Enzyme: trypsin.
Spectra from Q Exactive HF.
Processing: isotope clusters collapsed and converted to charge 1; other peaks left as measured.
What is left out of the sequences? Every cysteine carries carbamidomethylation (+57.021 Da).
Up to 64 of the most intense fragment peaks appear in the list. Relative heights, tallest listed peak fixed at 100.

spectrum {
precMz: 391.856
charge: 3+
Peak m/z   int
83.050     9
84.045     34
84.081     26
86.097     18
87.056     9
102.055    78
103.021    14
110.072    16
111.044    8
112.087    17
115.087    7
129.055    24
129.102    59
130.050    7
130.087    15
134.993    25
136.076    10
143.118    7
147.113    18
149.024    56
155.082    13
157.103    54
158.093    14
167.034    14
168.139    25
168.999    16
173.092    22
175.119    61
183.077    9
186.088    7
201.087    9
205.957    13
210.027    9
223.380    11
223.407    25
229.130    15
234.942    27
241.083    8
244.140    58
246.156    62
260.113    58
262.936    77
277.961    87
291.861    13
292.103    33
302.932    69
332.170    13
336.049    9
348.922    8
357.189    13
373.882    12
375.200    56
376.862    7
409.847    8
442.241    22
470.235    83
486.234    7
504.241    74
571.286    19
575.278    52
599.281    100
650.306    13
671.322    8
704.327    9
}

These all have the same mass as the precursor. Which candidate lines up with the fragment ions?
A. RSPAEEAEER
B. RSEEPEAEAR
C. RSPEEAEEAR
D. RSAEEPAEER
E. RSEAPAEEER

Option C. For the b and y ions, the match counts are 3 for A, 6 for B, 9 for C, 4 for D and 2 for E.

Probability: 0.99
Marked peaks: 175.119: y1; 246.156: y2; 375.200: y3; 504.241: y4; 575.278: y5; 704.327: y6; 244.140: b2; 470.235: b4; 599.281: b5; 158.093: y1-NH3; 229.130: y2-NH3; 357.189: y3-H2O; 486.234: y4-H2O; 442.241: a4; 571.286: a5; 84.045: Imm-E-H2O; 102.055: Imm-E; 112.087: Imm-R-NH3